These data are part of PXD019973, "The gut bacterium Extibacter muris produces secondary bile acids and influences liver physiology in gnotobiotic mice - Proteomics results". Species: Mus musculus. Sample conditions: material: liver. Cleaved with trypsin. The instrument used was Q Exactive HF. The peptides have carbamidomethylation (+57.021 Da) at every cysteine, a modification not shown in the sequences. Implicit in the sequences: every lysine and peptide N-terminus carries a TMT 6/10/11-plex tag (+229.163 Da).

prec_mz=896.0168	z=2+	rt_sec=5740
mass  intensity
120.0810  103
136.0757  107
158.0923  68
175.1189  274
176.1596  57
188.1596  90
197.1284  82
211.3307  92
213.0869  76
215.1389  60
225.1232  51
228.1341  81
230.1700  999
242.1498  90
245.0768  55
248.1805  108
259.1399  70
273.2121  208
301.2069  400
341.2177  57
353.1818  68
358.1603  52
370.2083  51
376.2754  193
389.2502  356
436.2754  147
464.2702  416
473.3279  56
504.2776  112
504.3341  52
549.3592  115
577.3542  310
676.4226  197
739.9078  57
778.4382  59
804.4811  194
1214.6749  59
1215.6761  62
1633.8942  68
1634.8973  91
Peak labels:
y1 175.1189
y3 389.2502
y4 504.2776
y10 1214.6749
b1 301.2069
b2 464.2702
b3 577.3542
b4 676.4226
b5 804.4811
y1-NH3 158.0923
y2-NH3 259.1399
a1 273.2121
a2 436.2754
a3 549.3592
internal LT-H2O 197.1284
internal LT 215.1389
internal VQ 228.1341
internal QL 242.1498
internal ED 245.0768
internal IVQ 341.2177
internal IED 358.1603
internal QLQ 370.2083
Y immonium 136.0757
intact tag 230.1700
y10 M+1 1215.6761
Candidates, best first:
1) AYIVQLQIEDLTR: high, 99%
Modified residues: only the fixed ones | Elemental formula: C78[13C]4H136N19[15N]O24 | Mass error: +2.8 ppm | Bonds covered: 8 of 12 | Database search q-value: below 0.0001 | Protein's organism: Mus musculus | Measured neutral mass: 1790.019 Da | Order not shown by the fragments: L6-E9, L11-T12